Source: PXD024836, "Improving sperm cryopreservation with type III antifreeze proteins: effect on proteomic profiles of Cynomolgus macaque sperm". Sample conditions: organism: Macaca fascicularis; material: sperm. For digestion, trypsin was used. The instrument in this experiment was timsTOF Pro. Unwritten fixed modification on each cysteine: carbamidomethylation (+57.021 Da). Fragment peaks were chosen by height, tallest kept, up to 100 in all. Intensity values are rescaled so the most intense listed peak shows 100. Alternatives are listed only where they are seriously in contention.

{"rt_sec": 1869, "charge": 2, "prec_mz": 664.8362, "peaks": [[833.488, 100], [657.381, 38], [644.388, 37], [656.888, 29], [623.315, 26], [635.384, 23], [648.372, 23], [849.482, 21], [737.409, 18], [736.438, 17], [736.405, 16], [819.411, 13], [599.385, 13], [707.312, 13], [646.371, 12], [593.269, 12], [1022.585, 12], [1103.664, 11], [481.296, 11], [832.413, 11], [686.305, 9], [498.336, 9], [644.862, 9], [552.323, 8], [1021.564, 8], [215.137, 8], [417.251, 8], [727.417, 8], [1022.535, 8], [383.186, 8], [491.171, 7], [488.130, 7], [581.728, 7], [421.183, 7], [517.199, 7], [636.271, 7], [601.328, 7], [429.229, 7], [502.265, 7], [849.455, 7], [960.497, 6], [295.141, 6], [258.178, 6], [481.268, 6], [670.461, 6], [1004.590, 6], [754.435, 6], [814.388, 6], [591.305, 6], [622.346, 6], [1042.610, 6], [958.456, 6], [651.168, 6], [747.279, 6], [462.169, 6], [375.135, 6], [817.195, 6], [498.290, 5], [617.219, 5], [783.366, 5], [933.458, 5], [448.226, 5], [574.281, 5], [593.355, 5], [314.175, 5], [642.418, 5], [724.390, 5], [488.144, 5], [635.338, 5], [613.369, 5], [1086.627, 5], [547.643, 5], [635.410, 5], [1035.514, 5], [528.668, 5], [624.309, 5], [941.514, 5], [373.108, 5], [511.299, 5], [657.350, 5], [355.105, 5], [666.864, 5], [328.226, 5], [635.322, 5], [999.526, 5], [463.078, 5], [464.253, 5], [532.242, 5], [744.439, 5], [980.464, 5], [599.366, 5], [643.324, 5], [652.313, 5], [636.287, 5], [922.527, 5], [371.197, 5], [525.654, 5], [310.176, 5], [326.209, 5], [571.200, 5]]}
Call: FCTALLPVN[Deamidated]HR, low
Assigned peaks: 462.17 -> b4-H2O, 511.30 -> y9^2, 591.31 -> y10^2, 593.27 -> b5, 623.32 -> y5, 736.41 -> y6, 849.48 -> y7, 1021.56 -> y9